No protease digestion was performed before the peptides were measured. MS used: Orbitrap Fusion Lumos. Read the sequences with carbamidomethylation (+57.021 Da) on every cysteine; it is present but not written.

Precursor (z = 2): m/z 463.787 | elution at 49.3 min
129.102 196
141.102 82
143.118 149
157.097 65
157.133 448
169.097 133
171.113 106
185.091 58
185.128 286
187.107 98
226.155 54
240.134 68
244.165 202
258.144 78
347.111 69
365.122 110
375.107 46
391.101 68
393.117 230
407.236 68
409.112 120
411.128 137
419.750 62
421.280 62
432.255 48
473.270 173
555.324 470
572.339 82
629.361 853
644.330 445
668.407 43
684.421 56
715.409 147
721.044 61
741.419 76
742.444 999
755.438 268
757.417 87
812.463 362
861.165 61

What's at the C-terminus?
Residue: lysine (K).

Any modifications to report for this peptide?
No modification to report.

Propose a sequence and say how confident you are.
ALLGVTGAPK, 0.99

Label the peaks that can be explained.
{"y1-H2O": 129.102, "int. AP-CO": 141.102, "int. LG-CO": 143.118, "int. GV": 157.097, "a2": 157.133, "int. AP": 169.097, "int. LG": 171.113, "b2": 185.128, "y2-H2O": 226.155, "int. GVT-H2O": 240.134, "y2": 244.165, "int. GVT": 258.144, "y9-NH3(2+)": 419.750, "y5": 473.270, "y6": 572.339, "y7": 629.361, "y8": 742.444}

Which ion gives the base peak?
m/z 742.444 = y8; the last 8 residues (LGVTGAPK), charge 1+.

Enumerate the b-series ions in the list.
b2.

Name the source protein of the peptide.
Deubiquitinating protein VCPIP1 (VCPIP1, Q96JH7), residues 102 to 111.